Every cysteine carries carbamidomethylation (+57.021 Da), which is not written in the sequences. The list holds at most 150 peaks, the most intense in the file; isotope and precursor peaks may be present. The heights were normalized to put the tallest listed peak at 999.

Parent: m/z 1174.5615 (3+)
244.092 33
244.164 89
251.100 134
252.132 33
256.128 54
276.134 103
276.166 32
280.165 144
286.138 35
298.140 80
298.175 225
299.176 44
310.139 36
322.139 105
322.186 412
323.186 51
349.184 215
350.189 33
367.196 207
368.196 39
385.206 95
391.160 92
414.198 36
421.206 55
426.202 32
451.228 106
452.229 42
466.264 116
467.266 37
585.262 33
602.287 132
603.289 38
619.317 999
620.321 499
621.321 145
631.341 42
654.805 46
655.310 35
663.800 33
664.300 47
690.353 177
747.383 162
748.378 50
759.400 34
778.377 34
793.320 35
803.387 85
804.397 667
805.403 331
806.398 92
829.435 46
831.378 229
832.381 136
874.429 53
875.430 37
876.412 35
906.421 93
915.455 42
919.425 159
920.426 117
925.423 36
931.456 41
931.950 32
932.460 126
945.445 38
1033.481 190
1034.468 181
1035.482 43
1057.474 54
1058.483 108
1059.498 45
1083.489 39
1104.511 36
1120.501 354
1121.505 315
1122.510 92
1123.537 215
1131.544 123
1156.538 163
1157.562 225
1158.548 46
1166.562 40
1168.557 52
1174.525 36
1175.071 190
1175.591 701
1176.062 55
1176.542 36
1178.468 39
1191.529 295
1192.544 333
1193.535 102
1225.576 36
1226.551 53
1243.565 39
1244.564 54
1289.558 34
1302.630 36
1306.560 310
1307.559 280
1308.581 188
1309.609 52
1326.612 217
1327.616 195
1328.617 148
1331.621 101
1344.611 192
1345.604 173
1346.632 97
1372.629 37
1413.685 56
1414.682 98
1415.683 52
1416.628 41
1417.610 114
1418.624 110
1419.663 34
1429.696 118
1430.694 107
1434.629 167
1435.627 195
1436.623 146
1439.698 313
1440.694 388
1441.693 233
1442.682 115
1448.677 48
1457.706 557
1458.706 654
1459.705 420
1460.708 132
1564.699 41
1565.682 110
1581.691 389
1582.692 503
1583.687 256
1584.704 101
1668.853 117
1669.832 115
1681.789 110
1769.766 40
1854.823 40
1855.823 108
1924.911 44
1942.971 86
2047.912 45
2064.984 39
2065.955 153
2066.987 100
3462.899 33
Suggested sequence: SYAVLCHPEVSTIPISSVFQDASNDGGAPAEFR
Chance of being right: 0.99
Molecular formula: C154H233N41O52S | Error: +1.6 ppm | Cleavages seen: 24 of 32 | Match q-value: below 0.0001 | Protein: Uncharacterized protein (PHATRDRAFT_38299, B7G5H8) | Location: 67-99 | Protein's organism: Phaeodactylum tricornutum | Neutral mass: 3520.663 Da | Order taken from the database: S1-Y2, L5-C6, P8-E9, P14-I15, S16-V18, P29-A30, F32-R33
Marked peaks: 322.19 -> y(2); 451.23 -> y(3); 619.32 -> y(5); 690.35 -> y(6); 747.38 -> y(7); 804.40 -> y(8); 919.43 -> y(9); 1033.48 -> y(10); 1120.50 -> y(11); 1191.53 -> y(12); 1306.56 -> y(13); 1434.63 -> y(14); 1581.69 -> y(15); 1854.82 -> y(18); 2064.98 -> y(20); 1414.68 -> y(27)++; 251.10 -> b(2); 322.14 -> b(3); 421.21 -> b(4); 831.38 -> b(7); 1057.47 -> b(9); 1156.54 -> b(10); 1243.57 -> b(11); 1344.61 -> b(12); 1457.71 -> b(13); 602.29 -> y(5)-NH3; 1416.63 -> y(14)-H2O; 1417.61 -> y(14)-NH3; 2047.91 -> y(20)-NH3; 1131.54 -> y(22)-NH3++; 1225.58 -> b(11)-H2O; 1326.61 -> b(12)-H2O; 663.80 -> b(12)-H2O++; 1439.70 -> b(13)-H2O; 1157.56 -> b(21)-NH3++; 803.39 -> a(7); 1168.56 -> prec-H2O+++; 244.09 -> internal QD; 276.13 -> internal FQ; 280.17 -> internal PIS-H2O; 298.14 -> internal PAE; 298.18 -> internal PIS; 385.21 -> internal PISS; 391.16 -> internal FQD; 631.34 -> internal PISSVF; 299.18 -> internal PIS iso1; 323.19 -> y(2) iso1; 452.23 -> y(3) iso1; 603.29 -> y(5)-NH3 iso1; 620.32 -> y(5) iso1; 621.32 -> y(5) iso2; 664.30 -> b(12)-H2O++ iso1; 805.40 -> y(8) iso1; 832.38 -> b(7) iso1; 920.43 -> y(9) iso1; 1121.51 -> y(11) iso1; 1122.51 -> y(11) iso2; 1244.56 -> b(11) iso1; 1307.56 -> y(13) iso1; 1327.62 -> b(12)-H2O iso1; 1328.62 -> b(12)-H2O iso2; 1345.60 -> b(12) iso1; 1418.62 -> y(14)-NH3 iso1; 1435.63 -> y(14) iso1; 1436.62 -> y(14) iso2; 1440.69 -> b(13)-H2O iso1; 1441.69 -> b(13)-H2O iso2; 1458.71 -> b(13) iso1; 1459.71 -> b(13) iso2; 1460.71 -> b(13) iso3; 1582.69 -> y(15) iso1; 1583.69 -> y(15) iso2; 1584.70 -> y(15) iso3

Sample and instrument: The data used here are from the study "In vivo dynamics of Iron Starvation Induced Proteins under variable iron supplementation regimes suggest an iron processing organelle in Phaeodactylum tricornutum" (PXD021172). Source organism: Phaeodactylum tricornutum. Experimental condition: material: cells. Proteins were digested with trypsin. Run on Q Exactive Plus.